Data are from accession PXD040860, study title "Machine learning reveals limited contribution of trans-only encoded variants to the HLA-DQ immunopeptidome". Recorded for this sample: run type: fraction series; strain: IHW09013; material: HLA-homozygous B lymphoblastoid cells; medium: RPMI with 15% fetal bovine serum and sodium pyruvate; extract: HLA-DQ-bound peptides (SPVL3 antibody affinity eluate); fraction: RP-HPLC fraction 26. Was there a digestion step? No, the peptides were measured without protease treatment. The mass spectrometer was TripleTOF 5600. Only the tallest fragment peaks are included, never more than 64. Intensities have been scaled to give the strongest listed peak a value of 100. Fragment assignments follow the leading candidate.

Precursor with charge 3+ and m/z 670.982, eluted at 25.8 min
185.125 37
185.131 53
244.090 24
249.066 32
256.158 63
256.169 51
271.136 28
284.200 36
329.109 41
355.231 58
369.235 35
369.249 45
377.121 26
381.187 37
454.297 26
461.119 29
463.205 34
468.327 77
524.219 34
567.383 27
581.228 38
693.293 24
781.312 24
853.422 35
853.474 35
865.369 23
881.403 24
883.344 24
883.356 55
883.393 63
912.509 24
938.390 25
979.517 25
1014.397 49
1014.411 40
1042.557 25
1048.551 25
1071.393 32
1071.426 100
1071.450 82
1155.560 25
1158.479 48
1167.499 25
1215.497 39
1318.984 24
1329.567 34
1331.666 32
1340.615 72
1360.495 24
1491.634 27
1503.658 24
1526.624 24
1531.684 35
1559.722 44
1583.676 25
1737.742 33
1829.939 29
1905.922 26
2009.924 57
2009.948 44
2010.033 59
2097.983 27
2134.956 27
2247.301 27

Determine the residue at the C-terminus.
D = aspartate.

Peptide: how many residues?
It contains 21 residues.

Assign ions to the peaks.
| m/z | ion |
|---|---|
| 249.066 | y2 |
| 377.121 | y4 |
| 524.219 | y5 |
| 581.228 | y6 |
| 883.356 | y9 |
| 1014.397 | y10 |
| 1071.426 | y11 |
| 1158.479 | y12 |
| 1215.497 | y13 |
| 1329.567 | y14 |
| 185.131 | b2 |
| 256.169 | b3 |
| 369.249 | b4 |
| 468.327 | b5 |
| 567.383 | b6 |
| 853.474 | b9 |
| 853.422 | b18 2+ |
| 865.369 | y9-H2O |
| 1526.624 | y16-NH3 |
| 1737.742 | y18-H2O |
| 979.517 | b11-H2O |
| 244.090 | internal AGD |
| 284.200 | internal ALV |
| 355.231 | internal AALV |

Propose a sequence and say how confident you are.
1) IAALVVDNGSGMCKAGFAGDD, 0.99